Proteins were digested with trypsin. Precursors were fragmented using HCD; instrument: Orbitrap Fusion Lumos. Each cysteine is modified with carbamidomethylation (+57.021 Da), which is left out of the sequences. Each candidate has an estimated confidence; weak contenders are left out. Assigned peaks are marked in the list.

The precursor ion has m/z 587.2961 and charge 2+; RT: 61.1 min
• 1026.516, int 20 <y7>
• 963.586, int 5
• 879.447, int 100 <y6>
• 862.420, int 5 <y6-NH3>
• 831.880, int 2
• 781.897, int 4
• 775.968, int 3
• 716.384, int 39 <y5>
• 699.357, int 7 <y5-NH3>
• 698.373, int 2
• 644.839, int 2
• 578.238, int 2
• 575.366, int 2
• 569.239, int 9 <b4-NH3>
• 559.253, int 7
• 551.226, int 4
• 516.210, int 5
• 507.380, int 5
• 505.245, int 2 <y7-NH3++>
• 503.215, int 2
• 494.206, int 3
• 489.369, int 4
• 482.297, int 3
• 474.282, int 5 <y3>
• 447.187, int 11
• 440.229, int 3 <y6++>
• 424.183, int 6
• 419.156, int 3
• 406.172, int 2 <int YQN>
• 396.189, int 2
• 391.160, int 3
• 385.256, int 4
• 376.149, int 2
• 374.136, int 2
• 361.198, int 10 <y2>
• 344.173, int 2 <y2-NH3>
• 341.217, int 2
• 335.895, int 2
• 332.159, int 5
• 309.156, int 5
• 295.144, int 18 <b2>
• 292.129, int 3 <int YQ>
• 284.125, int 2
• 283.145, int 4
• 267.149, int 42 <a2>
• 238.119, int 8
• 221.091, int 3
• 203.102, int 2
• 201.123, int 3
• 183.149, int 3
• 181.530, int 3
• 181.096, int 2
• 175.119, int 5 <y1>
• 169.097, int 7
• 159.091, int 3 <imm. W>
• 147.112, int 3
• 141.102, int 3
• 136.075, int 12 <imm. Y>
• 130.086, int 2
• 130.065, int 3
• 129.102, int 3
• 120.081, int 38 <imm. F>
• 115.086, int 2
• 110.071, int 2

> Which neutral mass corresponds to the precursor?
A neutral mass of 1172.578 Da follows from (m/z − 1.00728) × 2.

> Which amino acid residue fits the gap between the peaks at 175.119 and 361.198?
Subtraction gives 186.079, which matches the residue mass of tryptophan (W) (186.079).

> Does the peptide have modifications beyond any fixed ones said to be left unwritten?
None.

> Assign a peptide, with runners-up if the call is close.
FFYQNIWR
ID confidence: 0.99
Other possibilities: n/a

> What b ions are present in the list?
b2.

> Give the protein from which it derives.
SHC SH2 domain-binding protein 1 (SHCBP1, Q8NEM2), residues 200 to 207.